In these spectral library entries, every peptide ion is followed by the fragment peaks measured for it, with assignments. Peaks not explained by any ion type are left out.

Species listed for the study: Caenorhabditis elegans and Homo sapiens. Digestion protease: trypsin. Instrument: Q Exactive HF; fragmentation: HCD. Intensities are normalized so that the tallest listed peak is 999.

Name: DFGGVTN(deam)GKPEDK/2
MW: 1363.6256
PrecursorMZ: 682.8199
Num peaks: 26
120.080 589 F immonium
129.102 604 y(1)-H2O
130.086 129 y(1)-NH3
147.113 335 y(1)
186.123 97 internal GK
201.124 90 internal VT
205.097 126 internal FG
214.119 100 internal GGV
226.154 96 internal KP
235.107 999 a(2)
262.140 321 y(2)
263.101 329 b(2)
320.122 334 b(3)
377.144 699 b(4)
402.195 176 internal TN(deam)GK
448.218 165 a(5)
470.223 97 y(4)-H2O
476.212 85 b(5)
488.234 777 y(4)
577.259 80 b(6)
673.350 323 y(6)
770.362 85 y(7)-H2O
788.376 344 y(7)
871.421 84 y(8)-H2O
889.424 633 y(8)
1102.537 155 y(11)
Estimated confidence: 0.99